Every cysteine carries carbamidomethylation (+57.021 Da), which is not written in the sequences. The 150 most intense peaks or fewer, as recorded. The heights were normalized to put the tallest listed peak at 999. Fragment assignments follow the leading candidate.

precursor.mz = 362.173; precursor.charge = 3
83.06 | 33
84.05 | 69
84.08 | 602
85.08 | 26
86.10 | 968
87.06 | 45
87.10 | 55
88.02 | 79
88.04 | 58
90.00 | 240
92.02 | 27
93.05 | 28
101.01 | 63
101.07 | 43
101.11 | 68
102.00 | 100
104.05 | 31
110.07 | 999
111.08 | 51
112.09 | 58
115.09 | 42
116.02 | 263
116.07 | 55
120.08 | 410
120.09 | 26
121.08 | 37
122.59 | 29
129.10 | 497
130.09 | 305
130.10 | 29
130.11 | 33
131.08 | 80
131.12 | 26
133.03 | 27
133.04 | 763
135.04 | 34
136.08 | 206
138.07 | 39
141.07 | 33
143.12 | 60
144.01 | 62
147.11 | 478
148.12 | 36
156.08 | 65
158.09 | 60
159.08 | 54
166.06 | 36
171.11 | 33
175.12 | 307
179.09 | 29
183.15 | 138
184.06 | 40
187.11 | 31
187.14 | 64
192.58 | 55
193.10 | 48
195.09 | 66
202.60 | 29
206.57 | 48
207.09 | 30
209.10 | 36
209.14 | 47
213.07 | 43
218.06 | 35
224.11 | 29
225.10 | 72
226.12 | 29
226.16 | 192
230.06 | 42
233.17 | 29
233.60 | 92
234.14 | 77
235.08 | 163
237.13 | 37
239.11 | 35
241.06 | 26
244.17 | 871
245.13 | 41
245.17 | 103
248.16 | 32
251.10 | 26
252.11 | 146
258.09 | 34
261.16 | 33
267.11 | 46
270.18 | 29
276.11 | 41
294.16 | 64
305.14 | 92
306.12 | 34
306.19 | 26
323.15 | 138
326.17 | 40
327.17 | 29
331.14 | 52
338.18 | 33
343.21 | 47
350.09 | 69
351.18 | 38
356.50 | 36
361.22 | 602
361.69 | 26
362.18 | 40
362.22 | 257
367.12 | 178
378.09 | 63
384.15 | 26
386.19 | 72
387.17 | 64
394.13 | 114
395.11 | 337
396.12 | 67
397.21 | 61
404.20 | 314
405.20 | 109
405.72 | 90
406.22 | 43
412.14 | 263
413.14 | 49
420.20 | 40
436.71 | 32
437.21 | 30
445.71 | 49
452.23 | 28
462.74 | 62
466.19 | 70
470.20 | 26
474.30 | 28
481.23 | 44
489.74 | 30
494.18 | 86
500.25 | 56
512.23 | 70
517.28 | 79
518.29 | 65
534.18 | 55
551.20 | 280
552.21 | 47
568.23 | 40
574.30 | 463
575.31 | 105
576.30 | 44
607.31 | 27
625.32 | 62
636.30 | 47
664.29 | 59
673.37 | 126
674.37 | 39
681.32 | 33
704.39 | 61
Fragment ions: 147.11 y1, 244.17 y2, 122.59 y2++, 404.20 y3, 202.60 y3++, 517.28 y4, 574.30 y5, 673.37 y6, 405.72 y7++, 462.74 y8++, 412.14 b3, 206.57 b3++, 568.23 b5, 681.32 b6, 129.10 y1-H2O, 130.09 y1-NH3, 226.16 y2-H2O, 386.19 y3-H2O, 387.17 y3-NH3, 500.25 y4-NH3, 397.21 y7-NH3++, 394.13 b3-H2O, 395.11 b3-NH3, 494.18 b4-NH3, 551.20 b5-NH3, 276.11 b5-NH3++, 664.29 b6-NH3, 133.04 a1, 384.15 a3, 356.50 precursor-NH3+++, 143.12 internal-GL-CO, 171.11 internal-GL, 209.14 internal-HV-CO, 224.11 internal-NH-CO, 237.13 internal-HV, 252.11 internal-NH, 258.09 internal-CP, 270.18 internal-VGL, 294.16 internal-HVG, 331.14 internal-GLC, 351.18 internal-NHV, 84.08 imm K-NH3, 86.10 imm L/I, 87.06 imm N, 101.11 imm K, 110.07 imm H, 85.08 imm K-NH3 isotope, 87.10 imm L/I isotope, 111.08 imm H isotope, 130.11 y1-H2O isotope, 148.12 y1 isotope, 245.17 y2 isotope, 396.12 b3-NH3 isotope, 406.22 y7++ isotope, 413.14 b3 isotope, 552.21 b5-NH3 isotope, 575.31 y5 isotope, 576.30 y5 2nd isotope, 674.37 y6 isotope
Best hit: CNHVGLCPK [99%]
Modifications: only the fixed ones | Calculated monoisotopic mass: 1083.4954 Da | Backbone bonds with an ion: 8 of 8 | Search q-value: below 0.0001 | Observed mass: 1083.497 Da | Order not shown by the fragments: none

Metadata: The enzyme used for digestion was trypsin. The spectra were recorded with HCD fragmentation.